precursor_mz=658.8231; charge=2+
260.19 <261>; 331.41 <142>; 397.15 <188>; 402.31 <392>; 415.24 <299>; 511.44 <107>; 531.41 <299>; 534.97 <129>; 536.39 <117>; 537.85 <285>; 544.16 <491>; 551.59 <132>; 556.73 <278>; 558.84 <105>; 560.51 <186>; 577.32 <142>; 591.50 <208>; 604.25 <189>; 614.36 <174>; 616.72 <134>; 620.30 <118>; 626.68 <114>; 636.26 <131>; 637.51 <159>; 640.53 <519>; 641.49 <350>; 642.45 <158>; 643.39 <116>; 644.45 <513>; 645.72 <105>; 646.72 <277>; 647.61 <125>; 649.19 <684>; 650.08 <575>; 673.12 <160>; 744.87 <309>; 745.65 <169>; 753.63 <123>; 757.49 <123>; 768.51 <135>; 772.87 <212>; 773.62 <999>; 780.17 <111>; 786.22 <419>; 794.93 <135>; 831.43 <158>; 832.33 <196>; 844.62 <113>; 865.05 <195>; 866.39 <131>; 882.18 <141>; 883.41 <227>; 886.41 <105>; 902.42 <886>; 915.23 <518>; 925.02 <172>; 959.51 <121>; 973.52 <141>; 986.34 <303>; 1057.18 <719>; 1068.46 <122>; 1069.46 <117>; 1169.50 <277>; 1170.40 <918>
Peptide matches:
- (pyro)-QMTAEELEAALK	99%
Modified residues: cyclisation to pyroglutamate on the N-terminus | Mass error: -1.0 ppm | Explained intensity: 48% | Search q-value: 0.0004 | Neutral mass: 1315.632 Da
Peaks accounted for: y2 = 260.19, y3 = 331.41, b4-H2O = 397.15, y4 = 402.31, b4 = 415.24, y5 = 531.41, y10++ = 537.85, b5 = 544.16, y6 = 644.45, b6 = 673.12, y7 = 773.62, b7 = 786.22, y8 = 902.42, b8 = 915.23, y9 = 973.52, b9 = 986.34, b10 = 1057.18, b11 = 1170.40

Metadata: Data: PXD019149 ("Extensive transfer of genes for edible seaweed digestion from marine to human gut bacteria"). Source organism: Bacteroides thetaiotaomicron. Recorded for this sample: strain: 3731. Protease for the digest: trypsin. The spectra come from LTQ Orbitrap Classic, and fragmentation was by CID. Low-resolution MS/MS; allow 0.5 m/z on fragment masses.